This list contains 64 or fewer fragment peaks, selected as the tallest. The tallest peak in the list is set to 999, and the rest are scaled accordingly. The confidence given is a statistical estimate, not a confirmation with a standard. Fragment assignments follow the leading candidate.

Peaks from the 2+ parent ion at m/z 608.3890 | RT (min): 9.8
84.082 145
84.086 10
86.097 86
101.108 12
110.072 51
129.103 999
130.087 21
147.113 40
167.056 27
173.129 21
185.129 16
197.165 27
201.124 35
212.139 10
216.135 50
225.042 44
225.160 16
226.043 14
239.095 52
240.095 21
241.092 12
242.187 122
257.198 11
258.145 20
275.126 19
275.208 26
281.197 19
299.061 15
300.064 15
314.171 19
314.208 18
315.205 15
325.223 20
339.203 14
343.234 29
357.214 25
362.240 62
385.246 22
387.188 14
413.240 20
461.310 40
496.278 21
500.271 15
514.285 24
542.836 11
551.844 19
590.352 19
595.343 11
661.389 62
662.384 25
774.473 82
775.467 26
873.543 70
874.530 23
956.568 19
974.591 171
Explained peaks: 147.113 is y1 | 275.208 is y2 | 362.240 is y3 | 461.310 is y4 | 590.352 is y5 | 661.389 is y6 | 774.473 is y7 | 873.543 is y8 | 974.591 is y9 | 551.844 is y10(2+) | 242.187 is b2 | 343.234 is b3 | 129.103 is y1-H2O | 130.087 is y1-NH3 | 257.198 is y2-H2O | 542.836 is y10-H2O(2+) | 225.160 is b2-NH3 | 325.223 is b3-H2O | 314.171 is internal IAE | 314.208 is internal TVI | 315.205 is internal VSK | 385.246 is internal TVIA | 387.188 is internal AEVS | 413.240 is internal VIAE | 84.082 is K-NH3 immonium | 86.097 is L/I immonium | 101.108 is K immonium
Peptide candidates:
* IKTVIAEVSKK (0.99)
Mods: none; Error: +3.0 ppm; Matched intensity: 76%; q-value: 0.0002; Protein's organism: Nitrospira moscoviensis; Precursor neutral mass: 1214.763 Da

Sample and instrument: The biological material was derived from Nitrospira moscoviensis. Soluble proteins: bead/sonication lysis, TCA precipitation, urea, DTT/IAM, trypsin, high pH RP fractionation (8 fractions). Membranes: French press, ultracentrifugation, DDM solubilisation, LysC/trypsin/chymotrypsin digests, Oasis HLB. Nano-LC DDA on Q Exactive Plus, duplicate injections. Sample conditions: strain: M-1; genome: NZ_CP011801.1; material: cells; medium: NOB mineral salts medium with nitrite; setting: membrane bioreactor, steady state; extract: membrane protein fraction (DDM solubilised). The digesting enzyme was trypsin.